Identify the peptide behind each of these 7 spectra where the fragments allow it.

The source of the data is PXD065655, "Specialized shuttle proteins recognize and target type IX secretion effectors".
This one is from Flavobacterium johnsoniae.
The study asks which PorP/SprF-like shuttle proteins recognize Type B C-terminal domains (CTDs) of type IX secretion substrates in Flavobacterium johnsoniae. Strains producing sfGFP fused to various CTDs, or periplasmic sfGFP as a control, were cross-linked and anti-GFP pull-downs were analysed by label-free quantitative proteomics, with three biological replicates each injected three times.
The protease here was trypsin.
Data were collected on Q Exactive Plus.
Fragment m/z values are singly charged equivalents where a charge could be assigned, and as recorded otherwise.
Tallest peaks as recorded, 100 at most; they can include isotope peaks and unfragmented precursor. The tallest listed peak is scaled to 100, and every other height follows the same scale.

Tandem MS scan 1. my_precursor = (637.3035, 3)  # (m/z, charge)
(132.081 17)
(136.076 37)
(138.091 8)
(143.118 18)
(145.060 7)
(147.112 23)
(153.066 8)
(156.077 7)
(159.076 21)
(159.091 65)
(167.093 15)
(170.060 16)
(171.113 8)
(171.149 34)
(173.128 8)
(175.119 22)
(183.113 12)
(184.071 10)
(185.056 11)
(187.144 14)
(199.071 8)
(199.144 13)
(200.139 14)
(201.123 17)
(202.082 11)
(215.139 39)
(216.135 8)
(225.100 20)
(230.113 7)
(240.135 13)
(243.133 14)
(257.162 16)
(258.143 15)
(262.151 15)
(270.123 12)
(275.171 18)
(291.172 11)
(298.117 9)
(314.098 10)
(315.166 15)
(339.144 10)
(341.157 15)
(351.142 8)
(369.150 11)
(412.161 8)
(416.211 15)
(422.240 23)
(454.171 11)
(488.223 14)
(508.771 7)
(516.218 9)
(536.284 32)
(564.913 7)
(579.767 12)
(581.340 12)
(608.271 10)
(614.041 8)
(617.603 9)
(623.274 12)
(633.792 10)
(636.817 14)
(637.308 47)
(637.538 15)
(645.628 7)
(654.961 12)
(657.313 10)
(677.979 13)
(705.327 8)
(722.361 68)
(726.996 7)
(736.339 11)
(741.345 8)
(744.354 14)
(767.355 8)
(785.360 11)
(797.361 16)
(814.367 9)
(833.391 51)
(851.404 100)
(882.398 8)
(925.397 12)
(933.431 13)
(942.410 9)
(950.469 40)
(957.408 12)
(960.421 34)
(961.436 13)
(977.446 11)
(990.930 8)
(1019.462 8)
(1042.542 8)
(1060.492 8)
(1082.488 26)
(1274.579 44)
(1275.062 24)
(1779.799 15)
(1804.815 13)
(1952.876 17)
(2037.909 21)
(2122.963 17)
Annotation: 147.112 y1 +K, 275.171 y2 +Q, 138.091 y2(2+), 422.240 y3 +F, 536.284 y4 +N, 722.361 y5 +W, 851.404 y6 +E, 950.469 y7 +V, 705.327 y11(2+), 216.135 b2 +SK, 315.166 b6(2+), 744.354 b7 +D, 960.421 b9 +SE, 882.398 b15(2+), 257.162 y2-18, 258.143 y2-17, 833.391 y6-18, 814.367 b8-17, 942.410 b9-18, 159.091 imm W
Interpretation: SKN[Deamidated]GLQDSEVEWNFQK
How sure: 85%
Alternatives: SKNGLQ[Deamidated]DSEVEWNFQK - 5%
The site of the modification is ambiguous.
Mass error: +1.7 ppm
Precursor neutral mass: 1908.889 Da

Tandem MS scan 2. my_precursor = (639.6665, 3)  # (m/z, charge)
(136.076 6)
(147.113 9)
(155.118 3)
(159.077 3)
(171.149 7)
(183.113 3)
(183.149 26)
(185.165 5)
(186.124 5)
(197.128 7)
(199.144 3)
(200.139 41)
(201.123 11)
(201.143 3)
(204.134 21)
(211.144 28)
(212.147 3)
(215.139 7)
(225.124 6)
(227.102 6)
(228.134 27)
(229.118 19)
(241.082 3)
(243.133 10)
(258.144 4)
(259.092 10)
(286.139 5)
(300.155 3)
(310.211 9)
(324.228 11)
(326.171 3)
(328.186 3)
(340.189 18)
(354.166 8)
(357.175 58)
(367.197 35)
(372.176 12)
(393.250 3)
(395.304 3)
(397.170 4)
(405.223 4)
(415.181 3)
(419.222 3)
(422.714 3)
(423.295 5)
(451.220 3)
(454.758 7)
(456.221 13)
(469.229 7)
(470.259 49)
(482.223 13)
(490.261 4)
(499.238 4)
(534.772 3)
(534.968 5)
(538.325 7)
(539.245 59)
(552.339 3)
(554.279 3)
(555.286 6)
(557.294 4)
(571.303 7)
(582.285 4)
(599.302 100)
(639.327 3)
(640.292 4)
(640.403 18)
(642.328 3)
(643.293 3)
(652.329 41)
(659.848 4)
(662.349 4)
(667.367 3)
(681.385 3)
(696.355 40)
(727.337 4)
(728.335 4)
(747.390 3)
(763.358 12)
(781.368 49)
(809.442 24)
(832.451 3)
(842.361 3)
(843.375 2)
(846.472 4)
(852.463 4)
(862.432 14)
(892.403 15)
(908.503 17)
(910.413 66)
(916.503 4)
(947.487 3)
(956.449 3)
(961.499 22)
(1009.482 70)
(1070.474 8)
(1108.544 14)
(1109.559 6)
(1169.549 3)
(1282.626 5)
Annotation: 147.113 y1 +K, 204.134 y2 +G, 367.197 y3 +Y, 482.223 y4 +D, 539.245 y5 +G, 652.329 y6 +L, 781.368 y7 +E, 910.413 y8 +E, 1009.482 y9 +V, 1108.544 y10 +V, 659.848 y12(2+) +PL, 228.134 b2 +[Carbamidomethyl]-AV, 357.175 b3 +E, 470.259 b4 +L, 599.302 b5 +E, 696.355 b6 +P, 809.442 b7 +L, 908.503 b8 +V, 186.124 y2-18, 763.358 y7-18, 892.403 y8-18, 200.139 a2, 171.149 internal-VV-28, 183.149 internal-PL-28, 199.144 internal-VV, 201.123 internal-VE-28, 211.144 internal-PL, 215.139 internal-EL-28, 225.124 internal-EL-18, 227.102 internal-EP, 229.118 internal-VE, 241.082 internal-EE-18, 243.133 internal-EL, 259.092 internal-EE, 286.139 internal-LGD, 300.155 internal-ELG, 310.211 internal-PLV, 328.186 internal-VVE, 340.189 internal-LEP, 354.166 internal-ELE-18, 372.176 internal-ELE, 415.181 internal-ELGD, 469.229 internal-ELEP, 538.325 internal-PLVVE, 667.367 internal-PLVVEE, 136.076 imm Y, 201.143 a2 isotope, 212.147 internal-PL isotope
Interpretation: [Carbamidomethyl]-AVELEPLVVEELGDYGK
How sure: 75%
Precursor neutral mass: 1915.978 Da

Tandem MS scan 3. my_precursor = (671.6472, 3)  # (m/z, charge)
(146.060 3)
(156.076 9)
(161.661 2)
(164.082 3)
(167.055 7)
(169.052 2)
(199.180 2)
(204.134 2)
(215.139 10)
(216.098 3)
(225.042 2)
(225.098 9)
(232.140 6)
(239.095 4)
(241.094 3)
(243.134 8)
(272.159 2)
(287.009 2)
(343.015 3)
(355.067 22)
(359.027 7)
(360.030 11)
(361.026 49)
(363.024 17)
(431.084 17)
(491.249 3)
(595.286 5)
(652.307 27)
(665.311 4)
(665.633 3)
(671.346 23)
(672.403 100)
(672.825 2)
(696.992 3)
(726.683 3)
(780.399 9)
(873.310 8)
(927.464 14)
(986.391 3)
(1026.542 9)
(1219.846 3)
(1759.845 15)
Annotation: 232.140 y2 +GR, 595.286 y5 +FSE, 652.307 y6 +G, 780.399 y7 +K, 927.464 y8 +F, 1026.542 y9 +V, 1759.845 y15, 873.310 b7, 986.391 b8 +I, 216.098 y4-17(2+), 225.098 a2, 665.311 prec-18(3+), 665.633 prec-17(3+)
Interpretation: DHYNNNDIVFKGFSEGR isolated at M+1
How sure: 99%
Precursor neutral mass: 2011.920 Da (M+1 peak)

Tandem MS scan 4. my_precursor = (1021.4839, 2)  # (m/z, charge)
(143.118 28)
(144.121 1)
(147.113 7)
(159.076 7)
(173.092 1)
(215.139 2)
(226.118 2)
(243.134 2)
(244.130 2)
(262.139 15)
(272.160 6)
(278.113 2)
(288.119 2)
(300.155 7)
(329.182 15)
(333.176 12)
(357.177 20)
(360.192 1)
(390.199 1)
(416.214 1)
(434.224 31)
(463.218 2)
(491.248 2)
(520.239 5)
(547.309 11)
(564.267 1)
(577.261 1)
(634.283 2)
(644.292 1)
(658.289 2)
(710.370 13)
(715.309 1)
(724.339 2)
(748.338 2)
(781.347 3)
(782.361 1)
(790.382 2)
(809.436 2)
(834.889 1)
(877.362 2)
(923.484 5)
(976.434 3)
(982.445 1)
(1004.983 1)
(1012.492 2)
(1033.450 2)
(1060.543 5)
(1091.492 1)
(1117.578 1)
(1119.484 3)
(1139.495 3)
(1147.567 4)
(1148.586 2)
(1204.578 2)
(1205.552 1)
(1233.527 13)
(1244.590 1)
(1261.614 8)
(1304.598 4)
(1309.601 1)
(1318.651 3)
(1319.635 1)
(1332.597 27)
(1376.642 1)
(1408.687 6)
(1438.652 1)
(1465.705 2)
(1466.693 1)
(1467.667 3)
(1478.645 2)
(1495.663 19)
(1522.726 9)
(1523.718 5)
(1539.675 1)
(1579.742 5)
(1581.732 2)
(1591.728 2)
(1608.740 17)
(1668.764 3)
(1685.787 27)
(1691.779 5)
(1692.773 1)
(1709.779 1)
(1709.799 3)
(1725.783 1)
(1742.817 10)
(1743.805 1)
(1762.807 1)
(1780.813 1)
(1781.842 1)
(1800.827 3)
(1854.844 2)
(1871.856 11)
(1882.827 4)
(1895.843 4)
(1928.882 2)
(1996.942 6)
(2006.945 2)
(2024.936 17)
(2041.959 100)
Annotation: none
Interpretation: unidentified
Precursor neutral mass: 2040.953 Da

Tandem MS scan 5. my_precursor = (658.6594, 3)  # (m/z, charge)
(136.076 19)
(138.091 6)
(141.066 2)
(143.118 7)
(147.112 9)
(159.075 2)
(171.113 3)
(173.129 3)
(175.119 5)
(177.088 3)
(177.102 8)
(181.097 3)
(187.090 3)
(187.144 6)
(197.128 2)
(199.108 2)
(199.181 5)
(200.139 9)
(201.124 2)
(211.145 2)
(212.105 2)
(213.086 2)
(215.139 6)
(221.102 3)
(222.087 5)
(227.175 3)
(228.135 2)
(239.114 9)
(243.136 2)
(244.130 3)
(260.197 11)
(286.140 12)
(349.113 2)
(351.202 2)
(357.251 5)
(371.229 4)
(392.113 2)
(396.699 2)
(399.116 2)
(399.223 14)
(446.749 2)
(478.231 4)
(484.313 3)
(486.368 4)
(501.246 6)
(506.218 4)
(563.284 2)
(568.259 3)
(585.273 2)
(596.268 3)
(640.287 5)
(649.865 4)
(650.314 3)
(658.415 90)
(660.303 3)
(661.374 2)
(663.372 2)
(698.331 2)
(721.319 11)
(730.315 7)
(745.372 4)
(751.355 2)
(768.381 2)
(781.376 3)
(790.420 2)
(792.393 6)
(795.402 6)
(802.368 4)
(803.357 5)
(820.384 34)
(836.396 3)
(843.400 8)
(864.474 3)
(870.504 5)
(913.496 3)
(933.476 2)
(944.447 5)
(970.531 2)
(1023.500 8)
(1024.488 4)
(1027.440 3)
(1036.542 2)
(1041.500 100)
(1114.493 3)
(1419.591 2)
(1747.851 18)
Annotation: 175.119 y1 +R, 501.246 y3 +YY, 730.315 y5 +ND, 843.400 y6 +I, 944.447 y7 +T, 1041.500 y8 +P, 478.231 b3 +[Carbamidomethyl]-EKY, 721.319 b5 +EN, 820.384 b6 +V, 933.476 b7 +I, 1023.500 y8-18, 802.368 b6-18, 803.357 b6-17, 159.075 a1, 792.393 a6, 171.113 internal-PT-28, 181.097 internal-PT-18, 187.144 internal-TI-28, 197.128 internal-TI-18, 199.108 internal-PT, 200.139 internal-IN-28, 211.145 internal-IP, 215.139 internal-TI, 228.135 internal-IN, 136.076 imm Y
Interpretation: [Carbamidomethyl]-EKYENVIPTINDYYR
How sure: 45%
Alternatives: E[Carbamidomethyl]KYENVIPTINDYYR - 25%; EK[Carbamidomethyl]YENVIPTINDYYR - 5%
The site of the modification is ambiguous.
Precursor neutral mass: 1972.956 Da

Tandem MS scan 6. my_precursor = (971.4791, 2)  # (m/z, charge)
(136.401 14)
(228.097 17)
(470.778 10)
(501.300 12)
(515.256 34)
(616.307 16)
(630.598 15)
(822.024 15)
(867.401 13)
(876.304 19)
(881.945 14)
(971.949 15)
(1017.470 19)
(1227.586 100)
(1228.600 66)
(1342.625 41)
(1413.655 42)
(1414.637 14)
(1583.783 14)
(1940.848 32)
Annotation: 515.256 y4, 616.307 y5 +T, 1017.470 y9, 1227.586 y11 +PI, 1342.625 y12 +D, 1413.655 y13 +A, 1583.783 y15 +GI, 228.097 b3-18
Interpretation: TSGLGIADPIATNDTPE[Carbamidomethyl]GR
How sure: 35%
Precursor neutral mass: 1940.944 Da

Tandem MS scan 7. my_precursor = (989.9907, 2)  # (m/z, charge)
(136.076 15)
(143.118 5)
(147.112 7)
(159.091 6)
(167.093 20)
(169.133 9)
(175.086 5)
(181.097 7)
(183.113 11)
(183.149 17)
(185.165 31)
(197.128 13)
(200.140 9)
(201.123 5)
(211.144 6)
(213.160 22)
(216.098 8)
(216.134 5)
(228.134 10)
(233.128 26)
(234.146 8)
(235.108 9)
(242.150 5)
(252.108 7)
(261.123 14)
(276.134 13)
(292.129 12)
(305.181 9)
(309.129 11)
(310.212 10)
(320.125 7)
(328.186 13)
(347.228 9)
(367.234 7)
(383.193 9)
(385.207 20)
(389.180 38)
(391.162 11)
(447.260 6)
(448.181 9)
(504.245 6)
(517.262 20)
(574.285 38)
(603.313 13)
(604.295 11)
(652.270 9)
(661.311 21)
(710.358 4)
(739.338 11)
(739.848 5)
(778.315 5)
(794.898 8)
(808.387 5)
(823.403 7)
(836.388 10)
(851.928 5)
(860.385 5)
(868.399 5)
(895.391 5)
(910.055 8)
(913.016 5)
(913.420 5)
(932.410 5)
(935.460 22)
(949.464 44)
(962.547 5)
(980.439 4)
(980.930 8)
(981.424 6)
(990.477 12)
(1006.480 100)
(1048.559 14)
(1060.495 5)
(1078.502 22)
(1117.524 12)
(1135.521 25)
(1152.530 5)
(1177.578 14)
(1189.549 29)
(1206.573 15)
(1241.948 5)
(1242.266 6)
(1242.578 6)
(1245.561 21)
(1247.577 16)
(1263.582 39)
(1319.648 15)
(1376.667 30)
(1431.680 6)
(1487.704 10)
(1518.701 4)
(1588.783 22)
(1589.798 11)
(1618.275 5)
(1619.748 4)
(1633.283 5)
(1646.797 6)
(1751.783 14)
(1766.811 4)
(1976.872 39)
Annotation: 147.112 y1 +K, 305.181 y3 +GT, 574.285 y5 +PD[Carbamidomethyl], 661.311 y6 +S, 808.387 y7 +F, 1006.480 y9 +PT, 1135.521 y10 +E, 1263.582 y11 +Q, 1376.667 y12 +I, 1766.811 y15 +DFQ, 213.160 b2 +LV, 328.186 b3 +D, 603.313 b5 +FQ, 1245.561 y11-18, 1487.704 y13-17, 185.165 a2, 391.162 internal-DFQ, 504.245 internal-DFQI
Interpretation: LVDFQIQEPTFSPD[Carbamidomethyl]GTK
How sure: 70%
Precursor neutral mass: 1977.967 Da